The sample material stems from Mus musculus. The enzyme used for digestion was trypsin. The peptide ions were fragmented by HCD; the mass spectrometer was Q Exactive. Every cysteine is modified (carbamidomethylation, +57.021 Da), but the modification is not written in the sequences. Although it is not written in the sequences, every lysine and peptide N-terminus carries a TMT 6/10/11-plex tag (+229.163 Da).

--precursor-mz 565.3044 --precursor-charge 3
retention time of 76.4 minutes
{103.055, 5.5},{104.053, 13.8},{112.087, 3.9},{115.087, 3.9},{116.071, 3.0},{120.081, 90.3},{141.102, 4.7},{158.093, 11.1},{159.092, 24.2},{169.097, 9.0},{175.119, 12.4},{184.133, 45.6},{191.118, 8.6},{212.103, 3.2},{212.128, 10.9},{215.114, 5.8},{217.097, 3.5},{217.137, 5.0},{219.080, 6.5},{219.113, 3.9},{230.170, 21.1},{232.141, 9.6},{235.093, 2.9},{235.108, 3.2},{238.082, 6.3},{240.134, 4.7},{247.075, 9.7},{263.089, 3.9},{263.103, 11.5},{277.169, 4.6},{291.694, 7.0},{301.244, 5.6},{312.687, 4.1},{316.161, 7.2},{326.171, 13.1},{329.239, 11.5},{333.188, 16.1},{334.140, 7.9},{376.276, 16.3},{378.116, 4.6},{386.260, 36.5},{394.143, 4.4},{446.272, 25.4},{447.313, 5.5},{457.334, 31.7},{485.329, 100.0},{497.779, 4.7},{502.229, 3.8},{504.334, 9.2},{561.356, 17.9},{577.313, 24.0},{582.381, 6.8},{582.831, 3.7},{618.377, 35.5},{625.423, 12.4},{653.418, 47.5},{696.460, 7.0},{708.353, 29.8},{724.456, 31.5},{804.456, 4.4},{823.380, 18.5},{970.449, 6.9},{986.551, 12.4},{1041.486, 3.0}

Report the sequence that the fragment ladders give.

The precursor ion (m/z 565.3044, charge 3+) has a neutral mass of 1692.891 Da.

Reading the y ions from the C-terminus, with water plus a proton (19.018) as the start:
y1 175.119: +156.101 = R
y2 232.141: +57.022 = G
y3 333.188: +101.047 = T
y4 446.272: +113.084 = L/I
y5 577.313: +131.041 = M
y6 708.353: +131.040 = M
y7 823.380: +115.027 = D
y8 970.449: +147.069 = F
y9 1041.486: +71.037 = A
Subtracting the last y ion from MH+: 652.41 = an unassigned stretch

From the N-terminus, the b series, with one proton (1.007) as its origin:
b1 329.239: +328.232 = V with the terminal +229.16
b2 386.260: +57.021 = G
b3 485.329: +99.069 = V
b4 582.381: +97.052 = P
b5 653.418: +71.037 = A
b6 724.456: +71.038 = A
b8 986.551: +262.095 = a gap consistent with D + F, or M + M

Record: peptide VGVPAAFDMMLTGR, matched; mass 1692.889 Da, calculated. The ladders do not distinguish L from I.

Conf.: very strong
Annotation:
- b3, 485.33
- F immonium, 120.08
- b5, 653.42
- b2, 386.26
- a3, 457.33
- b6, 724.46
- y6, 708.35
- y4, 446.27
- y5, 577.31
- whole tag, 230.17
- y7, 823.38
- y3, 333.19
- M immonium, 104.05
- a5, 625.42
- y1, 175.12
- b8, 986.55
- int(FD), 263.10
- b1, 329.24
- y1-17, 158.09
- int(DM), 247.08
- y2, 232.14
- int(PA), 169.10
- int(AF-28), 191.12
- int(AFD), 334.14
- y3-17, 316.16
- a6, 696.46
- y8, 970.45
- b4, 582.38
- int(DM-28), 219.08
- y2-17, 215.11
- a1, 301.24
- int(PA-28), 141.10
- int(PAA), 240.13
- int(DMM), 378.12
- int(FDM), 394.14
- int(MM), 263.09
- int(AF), 219.11
- R-17 immonium, 112.09
- int(PAAFD), 502.23
- int(FD-28), 235.11
- y9, 1041.49
- int(MM-28), 235.09